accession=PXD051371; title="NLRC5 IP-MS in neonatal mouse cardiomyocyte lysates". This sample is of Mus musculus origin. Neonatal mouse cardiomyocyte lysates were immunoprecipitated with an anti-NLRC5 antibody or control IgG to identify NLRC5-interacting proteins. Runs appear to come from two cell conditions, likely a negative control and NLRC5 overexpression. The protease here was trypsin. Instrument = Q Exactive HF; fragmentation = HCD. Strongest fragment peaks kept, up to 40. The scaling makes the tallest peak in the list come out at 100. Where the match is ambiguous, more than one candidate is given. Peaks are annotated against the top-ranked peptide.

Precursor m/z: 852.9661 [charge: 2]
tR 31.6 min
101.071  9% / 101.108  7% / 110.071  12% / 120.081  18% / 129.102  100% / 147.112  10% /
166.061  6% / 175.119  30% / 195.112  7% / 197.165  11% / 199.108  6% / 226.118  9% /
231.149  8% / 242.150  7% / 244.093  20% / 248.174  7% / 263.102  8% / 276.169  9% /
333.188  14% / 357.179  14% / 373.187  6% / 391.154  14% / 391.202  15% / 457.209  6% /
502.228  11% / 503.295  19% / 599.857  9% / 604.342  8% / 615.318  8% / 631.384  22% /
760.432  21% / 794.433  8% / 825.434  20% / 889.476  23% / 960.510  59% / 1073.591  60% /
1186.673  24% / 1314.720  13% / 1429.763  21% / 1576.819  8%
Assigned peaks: y1 175.119; y3 333.188; y5 503.295; y6 631.384; y7 760.432; y8 889.476; y9 960.510; y10 1073.591; y11 1186.673; y12 1314.720; y13 1429.763; y14 1576.819; b2 276.169; b3 391.202; b3-H2O 373.187; b4-NH3 502.228; b5-NH3 615.318; a1 101.108; a2 248.174; internal-QL 242.150; internal-DQ 244.093; internal-FD 263.102; internal-DQL 357.179; Imm-Q 101.071; Imm-F 120.081
Proposed sequence: KFDQLLAEEKGISAR, probability 99%
PTMs: none | Chemical formula: C75H125N21O24 | Monoisotopic mass: 1703.9206 Da | Explained intensity: 66% | Bonds covered: 12 of 14 | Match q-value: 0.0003 | Source protein: Myosin-10 (Myh10, Q61879) | Location: 1452-1466 | Protein's organism: Mus musculus | Precursor neutral mass: 1703.918 Da | Order not shown by the fragments: G11-I12, S13-A14